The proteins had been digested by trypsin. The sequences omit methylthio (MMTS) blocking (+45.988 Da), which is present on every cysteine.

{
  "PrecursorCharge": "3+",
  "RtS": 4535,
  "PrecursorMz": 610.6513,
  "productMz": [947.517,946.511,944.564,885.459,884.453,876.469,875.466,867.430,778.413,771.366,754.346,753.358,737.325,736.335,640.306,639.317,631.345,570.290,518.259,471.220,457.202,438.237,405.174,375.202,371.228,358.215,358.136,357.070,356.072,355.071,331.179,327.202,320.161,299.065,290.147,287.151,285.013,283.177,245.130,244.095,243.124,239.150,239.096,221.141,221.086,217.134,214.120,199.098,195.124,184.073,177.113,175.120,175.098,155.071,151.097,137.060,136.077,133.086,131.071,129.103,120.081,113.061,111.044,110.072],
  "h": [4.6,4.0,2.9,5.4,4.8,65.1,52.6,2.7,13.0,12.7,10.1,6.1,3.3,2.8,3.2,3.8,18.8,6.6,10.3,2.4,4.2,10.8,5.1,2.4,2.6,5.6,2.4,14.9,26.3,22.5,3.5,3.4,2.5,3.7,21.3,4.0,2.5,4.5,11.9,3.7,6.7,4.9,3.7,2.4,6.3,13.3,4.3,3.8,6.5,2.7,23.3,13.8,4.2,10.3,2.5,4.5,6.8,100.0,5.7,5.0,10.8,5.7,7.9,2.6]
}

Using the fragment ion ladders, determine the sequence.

Precursor record: m/z 610.6513 | charge 3+ | neutral mass 1828.932 Da.

Reading from the C-terminal end, the y series starts at water plus a proton (19.018):
y1 175.120: +156.102 = R
y2 290.147: +115.027 = D
y3 405.174: +115.027 = D
y4 518.259: +113.085 = L/I
y5 631.345: +113.086 = L/I
y6 778.413: +147.068 = F
y7 875.466: +97.053 = P
y8 946.511: +71.045 = A
Subtract the last y ion from the whole peptide (MH+): 883.43 = a stretch of undetermined residues

b-ion series, N-terminus onward, starting at 1.007 (a proton):
b2 214.120: +213.113 = a mass that would fit G + R, or N + V
b4 457.202: +243.082 = a mass that would fit D + Q, or E + N, or G + W
b5 570.290: +113.088 = L/I
b7 771.366: +201.076 = a mass that would fit N + S
b8 884.453: +113.087 = L/I

These steps get as far as (213.113 Da)(243.082 Da)L(201.076 Da)LAPFLLDDR, leaving the gaps open. Each L may be isoleucine.

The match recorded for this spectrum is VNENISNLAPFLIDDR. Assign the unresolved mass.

VN accounts for the 213.113 gap (calc. 213.111).
EN accounts for the 243.082 gap (calc. 243.086).
SN accounts for the 201.076 gap (calc. 201.075).
Calculated mass 1828.932 Da; observed 1828.932 Da.

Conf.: almost certain
Fragment ions: 120.081 imm F, 175.120 y1, 214.120 b2, 290.147 y2, 358.136 int. NEN, 358.215 int. PFL, 405.174 y3, 438.237 y7 2+, 457.202 b4, 471.220 int. NENI, 518.259 y4, 570.290 b5, 631.345 y5, 639.317 b6-H2O, 753.358 b7-H2O, 754.346 b7-NH3, 771.366 b7, 778.413 y6, 867.430 b8-NH3, 875.466 y7, 884.453 b8, 885.459 b8 iso1, 946.511 y8, 947.517 y8 iso1